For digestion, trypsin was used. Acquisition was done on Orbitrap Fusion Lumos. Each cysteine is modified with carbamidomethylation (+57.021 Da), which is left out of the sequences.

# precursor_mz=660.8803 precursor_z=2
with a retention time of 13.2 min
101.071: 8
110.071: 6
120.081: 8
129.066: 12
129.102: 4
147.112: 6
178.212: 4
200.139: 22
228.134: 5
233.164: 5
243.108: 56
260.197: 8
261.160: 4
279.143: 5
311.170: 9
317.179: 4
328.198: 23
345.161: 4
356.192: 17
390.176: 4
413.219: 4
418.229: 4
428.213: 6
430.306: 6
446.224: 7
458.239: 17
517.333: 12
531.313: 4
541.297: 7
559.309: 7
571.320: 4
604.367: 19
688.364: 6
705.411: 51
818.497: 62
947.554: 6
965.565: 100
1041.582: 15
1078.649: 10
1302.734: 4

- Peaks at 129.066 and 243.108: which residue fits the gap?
  That is a gap of 114.042, so it matches asparagine (N) (residue mass 114.043).

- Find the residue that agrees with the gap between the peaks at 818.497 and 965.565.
  Gap of 147.068 observed, consistent with residue mass 147.068 for phenylalanine (F).

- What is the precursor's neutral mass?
  By the relation M = (m/z − 1.00728) × 2, M is 1319.746 Da.

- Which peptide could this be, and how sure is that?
    GANIFLTSSGLIK (firm, 99%)

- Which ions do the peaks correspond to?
  y_9 = 965.565, y_8 = 818.497, b_3 = 243.108, y_7 = 705.411, a_4 = 328.198, int. NI-CO = 200.139, y_6 = 604.367, b_4 = 356.192, b_2 = 129.066, y_5 = 517.333, y_10 = 1078.649, y_2 = 260.197, a_2 = 101.071, F immonium = 120.081, y_4 = 430.306, y_1 = 147.112, y_9-H2O = 947.554, int. NI = 228.134, int. IF-CO = 233.164, int. IF = 261.160, y_1-H2O = 129.102, y_10-NH3++ = 531.313